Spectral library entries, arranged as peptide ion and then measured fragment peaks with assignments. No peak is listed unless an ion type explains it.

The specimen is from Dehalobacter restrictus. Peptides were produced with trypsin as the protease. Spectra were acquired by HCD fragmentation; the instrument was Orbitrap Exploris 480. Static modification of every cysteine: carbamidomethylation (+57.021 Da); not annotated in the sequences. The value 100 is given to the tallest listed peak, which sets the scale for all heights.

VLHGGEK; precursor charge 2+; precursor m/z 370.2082
110.071 52 immonium H
115.050 1 internal GG
129.102 28 y1-H2O
130.086 25 y1-NH3
147.113 29 y1
167.092 1 internal HG-CO
185.165 65 a2
195.088 20 internal HG
213.160 10 b2
223.156 3 internal LH-CO
244.093 2 internal GGE
251.151 13 internal LH
252.110 9 internal HGG
255.127 3 y5-H2O^2
258.145 4 y2-H2O
264.133 87 y5^2
276.155 4 y2
308.172 2 internal LHG
311.669 2 y6-H2O^2
320.674 31 y6^2
332.207 5 b3-H2O
333.177 13 y3
350.219 13 b3
365.193 2 internal LHGG
372.188 3 y4-H2O
381.151 31 internal HGGE
390.198 76 y4
407.240 1 b4
436.266 1 a5
464.262 3 b5
509.246 14 y5-H2O
527.257 100 y5
565.310 2 a6
593.300 4 b6
622.331 2 y6-H2O
640.341 31 y6
Assignment confidence: 99%